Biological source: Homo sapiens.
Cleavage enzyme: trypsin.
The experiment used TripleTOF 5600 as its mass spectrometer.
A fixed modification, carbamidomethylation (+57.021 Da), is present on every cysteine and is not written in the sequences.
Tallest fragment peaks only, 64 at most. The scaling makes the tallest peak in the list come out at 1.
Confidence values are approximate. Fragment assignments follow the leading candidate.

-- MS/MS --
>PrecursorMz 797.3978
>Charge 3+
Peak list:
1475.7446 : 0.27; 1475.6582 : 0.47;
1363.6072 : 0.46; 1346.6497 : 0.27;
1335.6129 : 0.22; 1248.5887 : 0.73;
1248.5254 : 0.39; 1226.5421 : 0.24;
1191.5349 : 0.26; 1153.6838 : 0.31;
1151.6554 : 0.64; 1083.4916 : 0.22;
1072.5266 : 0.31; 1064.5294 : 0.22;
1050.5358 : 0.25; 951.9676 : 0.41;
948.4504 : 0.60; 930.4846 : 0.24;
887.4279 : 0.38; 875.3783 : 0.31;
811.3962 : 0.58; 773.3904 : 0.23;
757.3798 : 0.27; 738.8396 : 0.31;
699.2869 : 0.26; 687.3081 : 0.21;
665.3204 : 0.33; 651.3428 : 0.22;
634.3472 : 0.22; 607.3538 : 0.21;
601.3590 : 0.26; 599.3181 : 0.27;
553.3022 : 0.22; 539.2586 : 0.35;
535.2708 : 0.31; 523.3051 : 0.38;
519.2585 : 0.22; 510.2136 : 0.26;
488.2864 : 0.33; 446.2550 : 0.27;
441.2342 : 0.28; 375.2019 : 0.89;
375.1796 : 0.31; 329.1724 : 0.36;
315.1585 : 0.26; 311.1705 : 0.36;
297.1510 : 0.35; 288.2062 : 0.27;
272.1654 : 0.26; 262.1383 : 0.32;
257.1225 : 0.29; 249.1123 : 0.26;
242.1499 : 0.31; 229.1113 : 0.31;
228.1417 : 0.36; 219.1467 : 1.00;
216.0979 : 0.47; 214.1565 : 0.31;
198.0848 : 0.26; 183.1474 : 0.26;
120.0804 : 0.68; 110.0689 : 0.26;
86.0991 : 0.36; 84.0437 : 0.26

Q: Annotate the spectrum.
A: 262.1383 y2; 446.2550 y4; 811.3962 y7; 948.4504 y8; 1191.5349 y10; 1248.5887 y11; 1475.6582 y13; 951.9676 y17++; 1072.5266 y19++; 375.2019 b3; 488.2864 b4; 601.3590 b5; 219.1467 a2; 84.0437 immonium Q-NH3; 86.0991 immonium L/I; 110.0689 immonium H; 120.0804 immonium F

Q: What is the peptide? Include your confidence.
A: FVQLINTVLNGDQHFMSALDK
Confidence in the match: 0.99

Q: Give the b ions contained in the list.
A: b3, b4 and b5.

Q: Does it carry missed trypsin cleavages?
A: Zero.

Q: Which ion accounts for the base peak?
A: The identity of the m/z 219.1467 peak is a2: the first 2 residues (FV), charge 1+, minus CO.

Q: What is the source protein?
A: Cullin-2 (CUL2, Q13617), residues 350 to 370.